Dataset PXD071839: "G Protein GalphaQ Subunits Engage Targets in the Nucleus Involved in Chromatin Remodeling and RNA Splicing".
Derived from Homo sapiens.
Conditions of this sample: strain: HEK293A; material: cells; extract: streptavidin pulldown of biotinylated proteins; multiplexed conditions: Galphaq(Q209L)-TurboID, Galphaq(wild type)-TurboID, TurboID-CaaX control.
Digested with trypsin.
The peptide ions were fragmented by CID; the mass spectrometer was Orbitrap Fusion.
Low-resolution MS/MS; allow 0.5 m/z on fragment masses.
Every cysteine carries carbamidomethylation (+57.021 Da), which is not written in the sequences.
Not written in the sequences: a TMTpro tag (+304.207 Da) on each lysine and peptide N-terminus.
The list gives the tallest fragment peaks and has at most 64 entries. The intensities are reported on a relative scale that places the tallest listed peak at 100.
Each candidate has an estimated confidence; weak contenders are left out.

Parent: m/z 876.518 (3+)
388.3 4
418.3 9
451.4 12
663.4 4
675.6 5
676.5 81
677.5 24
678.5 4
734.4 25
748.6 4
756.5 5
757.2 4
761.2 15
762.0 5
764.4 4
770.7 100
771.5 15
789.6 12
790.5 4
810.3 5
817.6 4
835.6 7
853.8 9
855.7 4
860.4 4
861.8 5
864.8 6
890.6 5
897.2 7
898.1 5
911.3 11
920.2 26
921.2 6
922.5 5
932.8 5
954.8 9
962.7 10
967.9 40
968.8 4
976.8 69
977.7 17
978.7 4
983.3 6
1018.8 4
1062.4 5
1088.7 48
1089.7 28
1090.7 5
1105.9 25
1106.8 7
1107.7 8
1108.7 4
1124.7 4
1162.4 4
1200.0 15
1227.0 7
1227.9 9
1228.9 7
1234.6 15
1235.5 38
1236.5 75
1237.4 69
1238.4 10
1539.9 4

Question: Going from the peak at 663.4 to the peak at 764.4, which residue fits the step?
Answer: For a gap of 101.0, the match is threonine (T), with residue mass 101.0.

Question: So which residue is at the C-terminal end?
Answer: Lysine (K)

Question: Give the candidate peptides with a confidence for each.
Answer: {"ISSATASGQKPTTLPQK": "secure"}

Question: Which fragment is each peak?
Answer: 418.3 -> b1, 451.4 -> y1, 663.4 -> b4, 676.5 -> y3, 677.5 -> y3 M+1, 761.2 -> y8++, 764.4 -> b5, 770.7 -> b10++, 789.6 -> y4, 790.5 -> y4 M+1, 817.6 -> b6-H2O, 835.6 -> b6, 853.8 -> y10++, 890.6 -> y5, 897.2 -> y11++, 911.3 -> b13-H2O++, 920.2 -> b13++, 922.5 -> b7, 932.8 -> y12++, 967.9 -> b14-H2O++, 976.8 -> b14++, 983.3 -> y13++, 1018.8 -> y14++, 1062.4 -> y15++, 1088.7 -> y7, 1089.7 -> y7 M+1, 1105.9 -> y16++, 1107.7 -> b9, 1108.7 -> b9 M+1, 1539.9 -> b10